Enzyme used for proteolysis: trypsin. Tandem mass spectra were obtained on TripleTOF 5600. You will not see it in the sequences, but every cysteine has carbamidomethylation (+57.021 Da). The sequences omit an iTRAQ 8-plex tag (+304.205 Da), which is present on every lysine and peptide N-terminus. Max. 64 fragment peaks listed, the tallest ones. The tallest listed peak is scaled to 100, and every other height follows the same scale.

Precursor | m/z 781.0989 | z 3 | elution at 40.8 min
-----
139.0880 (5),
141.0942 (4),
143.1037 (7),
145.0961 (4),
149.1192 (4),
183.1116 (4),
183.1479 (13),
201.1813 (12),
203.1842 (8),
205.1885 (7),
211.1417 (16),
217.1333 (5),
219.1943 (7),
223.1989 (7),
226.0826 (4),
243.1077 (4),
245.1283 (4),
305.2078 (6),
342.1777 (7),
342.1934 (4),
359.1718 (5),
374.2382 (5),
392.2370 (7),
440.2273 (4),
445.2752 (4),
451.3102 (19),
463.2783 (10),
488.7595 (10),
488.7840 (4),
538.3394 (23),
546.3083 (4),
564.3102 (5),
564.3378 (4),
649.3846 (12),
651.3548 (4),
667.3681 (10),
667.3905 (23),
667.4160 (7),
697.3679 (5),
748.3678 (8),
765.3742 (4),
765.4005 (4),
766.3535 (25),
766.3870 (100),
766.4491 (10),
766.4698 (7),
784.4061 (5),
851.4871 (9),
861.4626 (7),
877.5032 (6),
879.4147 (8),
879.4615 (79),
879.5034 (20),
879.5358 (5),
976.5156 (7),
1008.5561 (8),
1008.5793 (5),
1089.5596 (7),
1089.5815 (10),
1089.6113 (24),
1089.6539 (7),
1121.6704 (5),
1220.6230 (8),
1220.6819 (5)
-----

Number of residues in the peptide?
16 amino acid residues.

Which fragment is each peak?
[(183.1479, "int(IP-CO)"), (211.1417, "int(IP)"), (217.1333, "int(LM-CO)"), (243.1077, "int(NQ)"), (245.1283, "int(LM)"), (305.2078, "whole tag"), (342.1777, "int(NQV)"), (359.1718, "int(MLN)"), (392.2370, "b1"), (445.2752, "b2-H2O"), (451.3102, "y1"), (463.2783, "b2"), (538.3394, "y2"), (546.3083, "b3-H2O"), (564.3378, "b3"), (649.3846, "y3-H2O"), (651.3548, "b4"), (667.3905, "y3"), (697.3679, "int(PLMLNQ)"), (748.3678, "b5-H2O"), (766.3870, "b5"), (766.4698, "y4"), (861.4626, "b6-H2O"), (877.5032, "y5-NH3"), (879.4615, "b6"), (976.5156, "b7"), (1008.5561, "y6"), (1089.6113, "b8"), (1220.6230, "b9")]

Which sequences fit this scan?
SATSDIPLMLNQVESK
Est. probability: 99%

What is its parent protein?
Family with sequence similarity 98 member B (FAM98B, A0ABI7YTI6), residues 162 to 177.

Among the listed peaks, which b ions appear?
b1, b2, b3, b4, b5, b6, b7, b8 and b9.

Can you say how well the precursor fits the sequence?
Theoretical m/z = 781.1013, thus error = -3.1 ppm.